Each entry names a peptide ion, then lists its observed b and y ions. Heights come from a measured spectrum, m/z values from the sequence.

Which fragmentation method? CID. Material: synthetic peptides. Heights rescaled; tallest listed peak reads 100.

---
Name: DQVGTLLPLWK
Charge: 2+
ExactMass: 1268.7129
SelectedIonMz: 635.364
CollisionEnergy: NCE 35
moz: [244.093, 328.710, 333.192, 343.161, 385.252, 400.183, 446.276, 464.287, 501.230, 513.821, 543.329, 577.850, 614.314, 656.413, 727.398, 769.497, 824.451, 870.545, 927.566, 937.535, 1026.635, 1123.615, 1154.693]
y: [32, 1, 5, 16, 1, 6, 4, 2, 10, 4, 100, 6, 24, 41, 51, 29, 3, 16, 63, 5, 34, 12, 1]
assignment: ["b2", "y5++", "y2", "b3", "y6++", "b4", "y3", "y8++", "b5", "y9++", "y4", "y10++", "b6", "y5", "b7", "y6", "b8", "y7", "y8", "b9", "y9", "b10", "y10"]

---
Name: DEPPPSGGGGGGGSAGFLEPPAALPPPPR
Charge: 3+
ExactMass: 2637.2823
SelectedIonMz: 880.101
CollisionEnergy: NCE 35
moz: [272.172, 282.169, 338.711, 342.130, 369.224, 374.229, 439.182, 458.274, 466.277, 506.801, 536.235, 563.330, 571.322, 623.267, 676.414, 680.289, 701.398, 729.909, 737.310, 747.451, 765.427, 794.332, 818.488, 837.454, 851.353, 865.965, 894.476, 908.374, 915.541, 922.986, 951.497, 1008.518, 1012.594, 1022.417, 1052.035, 1100.561, 1141.636, 1180.487, 1237.508, 1254.720, 1262.135, 1384.576, 1401.789, 1458.810, 1497.661, 1529.848, 1626.703]
y: [2, 9, 4, 2, 6, 2, 2, 5, 9, 96, 4, 100, 11, 9, 30, 6, 16, 12, 13, 17, 12, 18, 10, 8, 28, 26, 5, 7, 12, 5, 9, 6, 77, 12, 4, 7, 25, 13, 17, 10, 5, 8, 2, 1, 11, 1, 62]
assignment: ["y2", "y5++", "y6++", "b3", "y3", "y7++", "b4", "y9++", "y4", "y10++", "b5", "y5", "y11++", "b6", "y6", "b7", "y13++", "y14++", "b8", "y7", "y15++", "b9", "y8", "y17++", "b10", "y18++", "y19++", "b11", "y9", "y20++", "y21++", "y23++", "y10", "b13", "y24++", "y25++", "y11", "b15", "b16", "y12", "y28++", "b17", "y13", "y14", "b18", "y15", "b19"]

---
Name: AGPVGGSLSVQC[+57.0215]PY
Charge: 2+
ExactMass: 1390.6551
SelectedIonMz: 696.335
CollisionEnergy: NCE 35
moz: [226.119, 279.134, 325.187, 382.208, 439.165, 439.230, 526.262, 567.223, 639.346, 666.292, 726.378, 753.324, 825.446, 866.408, 953.440, 953.505, 1010.461, 1067.483, 1113.536, 1210.589]
y: [1, 69, 7, 1, 34, 34, 2, 20, 14, 8, 6, 16, 33, 3, 47, 47, 2, 24, 100, 1]
assignment: ["b3", "y2", "b4", "b5", "y3", "b6", "b7", "y4", "b8", "y5", "b9", "y6", "b10", "y7", "y8", "b11", "y9", "y10", "b12", "b13"]

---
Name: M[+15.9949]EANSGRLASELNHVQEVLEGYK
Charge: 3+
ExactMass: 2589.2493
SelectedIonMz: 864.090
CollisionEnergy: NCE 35
moz: [277.085, 305.166, 310.176, 348.122, 354.700, 367.198, 381.664, 419.221, 462.165, 473.724, 483.251, 496.240, 517.240, 532.785, 549.197, 581.761, 601.314, 606.219, 609.324, 638.304, 658.336, 695.325, 708.393, 714.878, 762.320, 763.854, 779.399, 813.389, 822.915, 837.435, 858.434, 875.404, 877.418, 941.939, 946.441, 965.494, 991.473, 993.026, 1021.537, 1033.473, 1048.016, 1064.562, 1112.537, 1122.074, 1141.047, 1157.593, 1162.516, 1201.621, 1222.114, 1222.579, 1275.600, 1315.664, 1389.643, 1428.748, 1526.702, 1557.791, 1625.770, 1644.823, 1715.860, 1828.944]
y: [2, 1, 2, 2, 1, 14, 1, 1, 2, 3, 1, 8, 2, 1, 1, 4, 20, 2, 9, 3, 8, 4, 11, 5, 3, 32, 5, 29, 4, 100, 1, 2, 8, 16, 7, 52, 27, 4, 4, 3, 19, 43, 31, 11, 23, 14, 15, 12, 4, 15, 13, 9, 20, 1, 1, 1, 2, 1, 1, 1]
assignment: ["b2", "y5++", "y2", "b3", "y6++", "y3", "b7++", "y7++", "b4", "b9++", "y8++", "y4", "b10++", "y9++", "b5", "b11++", "y10++", "b6", "y5", "b12++", "y11++", "b13++", "y6", "y12++", "b7", "b14++", "y13++", "b15++", "y14++", "y7", "y15++", "b8", "b16++", "b17++", "b9", "y8", "b18++", "y17++", "y18++", "b10", "b19++", "y9", "b20++", "y20++", "b21++", "y21++", "b11", "y10", "y22++", "b22++", "b12", "y11", "b13", "y12", "b14", "y13", "b15", "y14", "y15", "y16"]

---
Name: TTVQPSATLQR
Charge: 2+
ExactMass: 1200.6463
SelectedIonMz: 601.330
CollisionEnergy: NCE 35
moz: [175.119, 203.103, 302.171, 303.178, 338.193, 386.719, 416.262, 430.230, 450.749, 500.283, 517.309, 527.282, 550.807, 588.346, 614.314, 675.378, 685.352, 772.431, 786.399, 899.483, 900.490, 999.558, 1027.542, 1100.606]
y: [1, 3, 3, 2, 1, 3, 2, 20, 6, 11, 5, 1, 1, 1, 1, 2, 2, 100, 1, 1, 15, 3, 1, 1]
assignment: ["y1", "b2", "b3", "y2", "y6++", "y7++", "y3", "b4", "y8++", "y9++", "y4", "b5", "y10++", "y5", "b6", "y6", "b7", "y7", "b8", "b9", "y8", "y9", "b10", "y10"]

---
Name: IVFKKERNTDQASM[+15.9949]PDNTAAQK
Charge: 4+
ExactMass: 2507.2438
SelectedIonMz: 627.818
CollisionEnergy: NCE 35
moz: [209.126, 213.160, 249.158, 275.171, 301.192, 316.672, 339.206, 346.208, 360.228, 373.234, 374.185, 411.231, 417.246, 422.712, 451.285, 477.597, 488.323, 496.229, 506.607, 508.306, 518.293, 539.745, 558.830, 575.264, 588.604, 616.343, 616.418, 632.336, 639.293, 664.327, 674.317, 680.373, 715.891, 721.688, 745.367, 745.461, 747.330, 747.363, 759.407, 788.053, 799.061, 804.352, 832.925, 844.416, 881.451, 882.402, 901.562, 938.965, 991.451, 995.986, 1015.605, 1046.510, 1078.483, 1082.029, 1116.652, 1149.521, 1231.679]
y: [1, 5, 1, 1, 1, 1, 1, 3, 1, 1, 1, 1, 5, 66, 1, 1, 1, 10, 7, 2, 7, 4, 1, 2, 2, 4, 4, 4, 1, 13, 1, 3, 11, 3, 4, 4, 4, 4, 19, 8, 1, 1, 100, 88, 1, 1, 1, 2, 1, 1, 1, 1, 1, 1, 1, 1, 1]
assignment: ["y4++", "b2", "b6+++", "y2", "b7+++", "y6++", "b8+++", "y3", "b3", "b6++", "y7++", "b10+++", "y4", "y8++", "b7++", "b12+++", "b4", "y9++", "b13+++", "b8++", "y5", "y10++", "b9++", "y11++", "y16+++", "b10++", "b5", "y6", "y12++", "b17+++", "y18+++", "b11++", "b12++", "b19+++", "b20+++", "b6", "y14++", "y7", "b13++", "b21+++", "y21+++", "y15++", "b14++", "y8", "b15++", "y16++", "b7", "b16++", "y9", "b17++", "b8", "b18++", "y10", "b19++", "b9", "y11", "b10"]

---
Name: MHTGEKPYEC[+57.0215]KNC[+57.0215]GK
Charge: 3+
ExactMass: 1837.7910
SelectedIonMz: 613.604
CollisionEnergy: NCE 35
moz: [269.107, 303.655, 364.165, 370.154, 383.670, 448.192, 472.718, 478.208, 529.723, 537.240, 556.218, 578.250, 606.303, 642.297, 681.302, 684.313, 706.818, 735.329, 738.324, 766.333, 785.853, 818.339, 846.850, 854.383, 895.376, 944.429, 1058.439, 1073.472, 1155.492, 1233.503, 1283.587]
y: [40, 1, 5, 3, 4, 1, 1, 2, 1, 2, 2, 16, 4, 6, 1, 2, 1, 30, 3, 5, 100, 2, 3, 11, 1, 1, 1, 2, 3, 1, 1]
assignment: ["b2", "y5++", "y3", "b3", "y6++", "y7++", "b8++", "y4", "y8++", "b9++", "b5", "y9++", "y5", "y10++", "b11++", "b6", "y11++", "y12++", "b12++", "y6", "y13++", "b13++", "b14++", "y14++", "y7", "b8", "y8", "b9", "y9", "b10", "y10"]